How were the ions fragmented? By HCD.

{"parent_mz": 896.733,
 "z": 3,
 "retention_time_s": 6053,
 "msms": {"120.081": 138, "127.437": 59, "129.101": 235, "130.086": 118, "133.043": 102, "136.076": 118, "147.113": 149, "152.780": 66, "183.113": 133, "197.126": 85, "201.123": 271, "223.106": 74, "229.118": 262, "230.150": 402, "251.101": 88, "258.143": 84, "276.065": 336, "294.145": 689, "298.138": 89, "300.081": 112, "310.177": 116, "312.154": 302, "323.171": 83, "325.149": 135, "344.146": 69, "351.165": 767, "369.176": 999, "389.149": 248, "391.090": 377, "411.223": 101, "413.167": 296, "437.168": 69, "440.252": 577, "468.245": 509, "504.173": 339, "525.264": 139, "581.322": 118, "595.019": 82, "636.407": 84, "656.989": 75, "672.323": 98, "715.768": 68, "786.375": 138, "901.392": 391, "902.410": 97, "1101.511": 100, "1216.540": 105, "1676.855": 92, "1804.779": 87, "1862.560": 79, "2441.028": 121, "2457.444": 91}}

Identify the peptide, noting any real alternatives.
[-17.0265]-QVTGVLDDC[+57.0215]LC[+57.0215]DIDSIDNFNTYK, secure, 99%

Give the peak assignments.
120.081 immonium F, 129.101 y1-H2O, 130.086 y1-NH3, 133.043 immonium C(cam), 136.076 immonium Y, 147.113 y1, 183.113 a2, 201.123 internal-VT, 229.118 internal-LD, 258.143 internal-VTG, 276.065 internal-DC[+57.0215], 294.145 b3-H2O, 310.177 y2, 312.154 b3, 344.146 internal-LDD, 351.165 b4-H2O, 369.176 b4, 389.149 internal-DC[+57.0215]L, 391.090 internal-DDC[+57.0215], 411.223 y3, 440.252 a5, 468.245 b5, 504.173 internal-LDDC[+57.0215], 525.264 y4, 581.322 b6, 672.323 y5, 786.375 y6, 901.392 y7, 1101.511 y9, 1216.540 y10

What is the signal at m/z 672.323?
Ion y5 is the peak at m/z 672.323: the last 5 residues (FNTYK), charge 1+.

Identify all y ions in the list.
y1, y2, y3, y4, y5, y6, y7, y9 and y10.

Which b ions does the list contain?
b3, b4, b5 and b6.